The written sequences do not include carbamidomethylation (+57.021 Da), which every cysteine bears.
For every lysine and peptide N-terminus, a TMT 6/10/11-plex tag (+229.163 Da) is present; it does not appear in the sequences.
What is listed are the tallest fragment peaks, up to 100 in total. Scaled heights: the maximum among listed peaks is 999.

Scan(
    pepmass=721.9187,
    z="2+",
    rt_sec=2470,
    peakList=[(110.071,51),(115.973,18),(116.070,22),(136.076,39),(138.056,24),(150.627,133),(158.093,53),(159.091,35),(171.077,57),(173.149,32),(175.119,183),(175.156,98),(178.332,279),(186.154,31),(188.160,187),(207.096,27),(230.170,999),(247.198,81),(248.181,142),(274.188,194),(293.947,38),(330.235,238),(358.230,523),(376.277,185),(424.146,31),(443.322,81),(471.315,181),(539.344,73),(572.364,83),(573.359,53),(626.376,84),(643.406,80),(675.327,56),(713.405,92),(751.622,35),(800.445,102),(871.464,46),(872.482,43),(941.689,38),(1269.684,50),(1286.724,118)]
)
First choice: QITASSSYK
P(correct): 99%
Not ruled out: nothing close
Modifications: only the fixed ones | Calculated mass: 1441.8182 Da | Error: +3.2 ppm | Share of listed intensity explained: 57% | Measured neutral mass: 1441.823 Da | Residues the ladder does not order: none
Peak identities:
- 230.170: whole tag
- 358.230: b_1
- 330.235: a_1
- 376.277: y_1
- 471.315: b_2
- 800.445: y_5
- 713.405: y_4
- 626.376: y_3
- 572.364: b_3
- 443.322: a_2
- 643.406: b_4
- 539.344: y_2
- 871.464: y_6
- 136.076: imm Y

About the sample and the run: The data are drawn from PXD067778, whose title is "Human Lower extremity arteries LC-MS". The analysed material came from Homo sapiens. Sample conditions: material: lower extremity artery. Protease for the digest: trypsin. MS2 spectra: HCD, acquired on TripleTOF 5600.